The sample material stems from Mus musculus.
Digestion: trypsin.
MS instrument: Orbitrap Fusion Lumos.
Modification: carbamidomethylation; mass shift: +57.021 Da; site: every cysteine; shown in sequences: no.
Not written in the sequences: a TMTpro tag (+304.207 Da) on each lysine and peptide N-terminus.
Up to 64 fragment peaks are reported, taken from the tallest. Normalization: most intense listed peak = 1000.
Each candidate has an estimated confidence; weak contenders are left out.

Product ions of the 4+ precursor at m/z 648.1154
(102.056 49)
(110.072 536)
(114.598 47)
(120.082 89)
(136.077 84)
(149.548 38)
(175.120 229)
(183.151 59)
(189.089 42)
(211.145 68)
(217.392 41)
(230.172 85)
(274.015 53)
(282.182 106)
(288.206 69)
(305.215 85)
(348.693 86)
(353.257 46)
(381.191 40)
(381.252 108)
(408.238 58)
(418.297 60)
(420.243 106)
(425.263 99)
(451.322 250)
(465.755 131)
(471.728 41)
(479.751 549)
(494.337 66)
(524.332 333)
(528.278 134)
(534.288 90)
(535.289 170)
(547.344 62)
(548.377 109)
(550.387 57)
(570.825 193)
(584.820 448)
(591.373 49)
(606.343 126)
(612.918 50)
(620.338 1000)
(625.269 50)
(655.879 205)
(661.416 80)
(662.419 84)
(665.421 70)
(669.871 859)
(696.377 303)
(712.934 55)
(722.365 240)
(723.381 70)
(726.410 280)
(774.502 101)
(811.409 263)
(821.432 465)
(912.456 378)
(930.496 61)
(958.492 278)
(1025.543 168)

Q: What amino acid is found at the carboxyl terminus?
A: R, arginine.

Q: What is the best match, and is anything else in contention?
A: DSSQVHPLAVLLLTDGDVHIR (0.99)

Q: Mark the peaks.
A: 110.072 (imm(H)) | 175.120 (y1+) | 183.151 (int. PL-CO) | 211.145 (int. PL) | 282.182 (int. PLA) | 288.206 (y2+) | 305.215 (intact tag) | 348.693 (y6++) | 381.252 (int. PLAV) | 408.238 (y3-NH3+) | 420.243 (b1+) | 425.263 (y3+) | 479.751 (b6++) | 494.337 (int. PLAVL) | 524.332 (y4+) | 528.278 (b7++) | 584.820 (b8++) | 620.338 (b9++) | 669.871 (b10++) | 696.377 (y6+) | 722.365 (b4+) | 726.410 (b11++) | 811.409 (y7+) | 821.432 (b5+) | 912.456 (y8+) | 930.496 (a6+) | 958.492 (b6+) | 1025.543 (y9+)

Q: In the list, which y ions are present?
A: y1, y2, y3, y4, y6, y7, y8 and y9.

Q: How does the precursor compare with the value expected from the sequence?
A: That is an error of +3.0 ppm, since the calculated m/z is 648.1134.

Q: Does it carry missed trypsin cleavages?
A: None present.